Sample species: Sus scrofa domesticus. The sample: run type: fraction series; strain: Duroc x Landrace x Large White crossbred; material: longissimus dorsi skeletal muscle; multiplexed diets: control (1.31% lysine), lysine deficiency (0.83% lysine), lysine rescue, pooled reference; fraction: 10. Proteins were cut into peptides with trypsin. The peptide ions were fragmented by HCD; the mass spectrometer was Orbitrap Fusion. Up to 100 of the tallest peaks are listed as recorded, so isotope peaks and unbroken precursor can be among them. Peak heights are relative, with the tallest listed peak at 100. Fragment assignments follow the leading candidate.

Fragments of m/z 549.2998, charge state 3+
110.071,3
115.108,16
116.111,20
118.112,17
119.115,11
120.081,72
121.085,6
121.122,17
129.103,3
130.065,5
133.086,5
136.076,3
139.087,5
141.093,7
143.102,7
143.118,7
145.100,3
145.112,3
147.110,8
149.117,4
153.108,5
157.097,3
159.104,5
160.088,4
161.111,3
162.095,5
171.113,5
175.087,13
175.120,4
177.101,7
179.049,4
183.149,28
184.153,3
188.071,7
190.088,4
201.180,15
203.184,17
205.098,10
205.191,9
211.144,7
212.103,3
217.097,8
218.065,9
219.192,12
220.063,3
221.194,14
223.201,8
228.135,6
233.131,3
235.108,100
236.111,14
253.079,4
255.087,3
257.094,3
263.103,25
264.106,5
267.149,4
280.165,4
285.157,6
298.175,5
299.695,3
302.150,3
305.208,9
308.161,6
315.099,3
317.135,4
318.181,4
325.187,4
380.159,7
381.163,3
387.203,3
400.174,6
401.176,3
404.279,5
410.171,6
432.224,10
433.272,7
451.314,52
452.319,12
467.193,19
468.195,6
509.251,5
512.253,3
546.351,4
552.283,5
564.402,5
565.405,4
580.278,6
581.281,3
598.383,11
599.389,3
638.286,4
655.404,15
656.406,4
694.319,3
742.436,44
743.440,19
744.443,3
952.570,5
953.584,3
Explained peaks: 451.314 -> y(1) +K[iTRAQ8plex] | 598.383 -> y(2) +F | 299.695 -> y(2)++ | 655.404 -> y(3) +G | 742.436 -> y(4) +S | 952.570 -> y(6) +PI | 263.103 -> b(2) +DF | 410.171 -> b(3) +F | 467.193 -> b(4) +G | 580.278 -> b(5) +I | 694.319 -> b(6) +N | 235.108 -> a(2) | 552.283 -> a(5) | 280.165 -> int(PIS-H2O) | 285.157 -> int(GIN) | 298.175 -> int(PIS) | 318.181 -> int(FGI) | 325.187 -> int(INP) | 432.224 -> int(FGIN) | 115.108 -> reporter ion | 116.111 -> reporter ion | 118.112 -> reporter ion | 119.115 -> reporter ion | 121.122 -> reporter ion | 236.111 -> a(2) 13C | 264.106 -> b(2) 13C | 452.319 -> y(1) 13C | 468.195 -> b(4) 13C | 581.281 -> b(5) 13C | 599.389 -> y(2) 13C | 656.406 -> y(3) 13C | 743.440 -> y(4) 13C | 744.443 -> y(4) 13C2
Proposed sequence: DFFGINPISGFK[iTRAQ8plex], probability 0.99
Monoisotopic mass: 1644.8818 Da; Matched intensity: 50%; Backbone bonds with an ion: 9 of 11; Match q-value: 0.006; Measured neutral mass: 1644.878 Da; Residues the ladder does not order: D1-F2, P7-I8